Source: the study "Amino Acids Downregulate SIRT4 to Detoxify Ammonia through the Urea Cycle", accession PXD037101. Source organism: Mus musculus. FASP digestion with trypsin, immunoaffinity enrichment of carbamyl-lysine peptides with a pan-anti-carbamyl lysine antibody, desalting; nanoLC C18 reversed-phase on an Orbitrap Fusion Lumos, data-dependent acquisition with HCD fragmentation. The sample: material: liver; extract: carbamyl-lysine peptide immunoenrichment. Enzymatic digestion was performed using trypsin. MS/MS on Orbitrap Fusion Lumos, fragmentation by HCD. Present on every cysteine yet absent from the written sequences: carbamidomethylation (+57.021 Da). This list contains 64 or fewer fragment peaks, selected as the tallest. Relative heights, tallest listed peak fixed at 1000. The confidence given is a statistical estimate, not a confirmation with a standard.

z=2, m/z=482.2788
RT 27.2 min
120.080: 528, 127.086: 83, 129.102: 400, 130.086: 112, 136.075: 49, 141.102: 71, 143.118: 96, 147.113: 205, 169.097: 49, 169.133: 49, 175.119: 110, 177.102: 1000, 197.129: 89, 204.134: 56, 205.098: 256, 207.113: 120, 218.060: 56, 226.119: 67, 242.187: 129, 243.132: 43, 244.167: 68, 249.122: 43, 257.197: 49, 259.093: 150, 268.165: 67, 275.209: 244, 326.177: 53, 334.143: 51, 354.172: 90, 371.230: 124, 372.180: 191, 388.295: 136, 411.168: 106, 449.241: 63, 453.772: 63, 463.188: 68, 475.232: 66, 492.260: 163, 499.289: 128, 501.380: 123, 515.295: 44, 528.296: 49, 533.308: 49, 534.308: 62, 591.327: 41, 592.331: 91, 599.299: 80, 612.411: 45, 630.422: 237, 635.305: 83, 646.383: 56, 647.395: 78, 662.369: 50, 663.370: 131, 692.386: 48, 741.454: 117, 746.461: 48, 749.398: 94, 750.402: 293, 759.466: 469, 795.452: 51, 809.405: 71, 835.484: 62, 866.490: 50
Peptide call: GFEEIIKK (99%)
Modifications: none
Calculated monoisotopic mass: 962.5437 Da
Share of listed intensity explained: 59%
Bond coverage: 7 of 7
Observed mass: 962.543 Da
Identified fragments:
120.08,imm F
129.10,y1-H2O
130.09,y1-NH3
147.11,y1
177.10,a2
205.10,b2
242.19,internal-IK
257.20,y2-H2O
259.09,internal-EE
275.21,y2
334.14,b3
371.23,y6-H2O++
372.18,internal-EEI
388.30,y3
453.77,y7++
463.19,b4
501.38,y4
612.41,y5-H2O
630.42,y5
741.45,y6-H2O
759.47,y6